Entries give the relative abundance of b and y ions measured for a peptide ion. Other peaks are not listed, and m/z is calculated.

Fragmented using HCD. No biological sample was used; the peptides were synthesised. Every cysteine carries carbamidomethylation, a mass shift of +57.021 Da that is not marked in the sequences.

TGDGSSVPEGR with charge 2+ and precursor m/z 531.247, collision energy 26
159.076 ... 0.13 b2
232.140 ... 0.08 y2
274.103 ... 0.16 b3
331.125 ... 0.06 b4
361.183 ... 0.02 y3
418.157 ... 0.06 b5
452.212 ... 0.01 y9^2+
458.236 ... 1.00 y4
480.723 ... 0.02 y10^2+
505.189 ... 0.03 b6
557.304 ... 0.15 y5
604.257 ... 0.07 b7
644.336 ... 0.33 y6
731.368 ... 0.13 y7
788.390 ... 0.22 y8
903.417 ... 0.15 y9
960.438 ... 0.04 y10

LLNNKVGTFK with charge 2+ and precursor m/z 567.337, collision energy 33
147.113 ... 0.24 y1
227.175 ... 0.27 b2
294.181 ... 0.15 y2
341.218 ... 0.06 b3
395.229 ... 0.04 y3
397.232 ... 0.06 y7^2+
452.250 ... 0.34 y4
454.253 ... 0.38 y8^2+
455.261 ... 0.03 b4
510.795 ... 0.48 y9^2+
551.319 ... 0.39 y5
583.356 ... 0.01 b5
679.414 ... 0.20 y6
682.425 ... 0.06 b6
739.446 ... 0.01 b7
793.457 ... 0.29 y7
840.494 ... 0.03 b8
907.500 ... 1.00 y8
987.562 ... 0.03 b9
1020.584 ... 0.14 y9

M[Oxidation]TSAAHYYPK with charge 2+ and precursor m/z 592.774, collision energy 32
147.113 ... 0.21 y1
244.166 ... 1.00 y2
249.090 ... 0.40 b2
354.179 ... 0.05 y5^2+
407.159 ... 0.07 b4
407.229 ... 0.22 y3
468.732 ... 0.23 y8^2+
478.197 ... 0.09 b5
570.292 ... 0.22 y4
615.255 ... 0.14 b6
707.351 ... 0.21 y5
849.425 ... 0.28 y7
936.457 ... 0.52 y8
941.382 ... 0.29 b8
1037.505 ... 0.15 y9

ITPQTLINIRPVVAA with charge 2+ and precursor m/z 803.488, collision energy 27
161.092 ... 0.02 y2
215.139 ... 0.05 b2
260.160 ... 0.01 y3
440.250 ... 0.05 b4
456.282 ... 0.04 y5
541.298 ... 0.02 b5
612.383 ... 0.11 y6
654.382 ... 0.03 b6
696.422 ... 1.00 y13^2+
725.467 ... 0.03 y7
746.946 ... 0.06 y14^2+
767.466 ... 0.02 b7
839.510 ... 0.14 y8
952.594 ... 0.16 y9
1065.678 ... 0.09 y10
1150.694 ... 0.03 b10
1166.726 ... 0.16 y11
1294.784 ... 0.02 y12
1391.837 ... 0.06 y13

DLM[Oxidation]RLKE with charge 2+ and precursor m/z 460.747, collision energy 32
148.060 ... 0.91 y1
229.118 ... 0.60 b2
266.631 ... 0.09 b4^2+
276.155 ... 0.49 y2
346.692 ... 0.18 y5^2+
376.154 ... 0.07 b3
387.221 ... 0.20 b6^2+
389.239 ... 0.22 y3
403.234 ... 0.58 y6^2+
532.255 ... 0.84 b4
645.339 ... 0.69 b5
692.376 ... 1.00 y5
773.434 ... 0.20 b6

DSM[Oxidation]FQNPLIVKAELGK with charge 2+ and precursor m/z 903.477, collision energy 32
147.113 ... 0.14 y1
203.066 ... 0.06 b2
204.134 ... 0.37 y2
317.218 ... 0.29 y3
350.102 ... 0.82 b3
446.261 ... 0.16 y4
497.170 ... 0.17 b4
517.298 ... 0.50 y5
534.345 ... 0.05 y10^2+
591.366 ... 0.02 y11^2+
625.229 ... 0.13 b5
645.393 ... 0.44 y6
655.396 ... 0.04 y12^2+
728.930 ... 0.05 y13^2+
739.272 ... 0.11 b6
744.461 ... 0.49 y7
802.447 ... 0.04 y14^2+
845.963 ... 0.02 y15^2+
857.545 ... 0.22 y8
949.408 ... 0.07 b8
970.630 ... 0.07 y9
1062.492 ... 0.04 b9
1067.682 ... 1.00 y10
1181.725 ... 0.37 y11
1309.784 ... 0.12 y12
1456.852 ... 0.09 y13
1489.736 ... 0.03 b13

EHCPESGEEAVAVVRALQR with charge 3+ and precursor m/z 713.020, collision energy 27
175.119 ... 0.01 y1
267.109 ... 0.20 b2
427.139 ... 0.21 b3
541.843 ... 0.01 y10^2+
606.365 ... 0.02 y11^2+
699.397 ... 0.05 y13^2+
742.913 ... 0.07 y14^2+
807.434 ... 0.04 y15^2+
855.960 ... 1.00 y16^2+
935.976 ... 0.51 y17^2+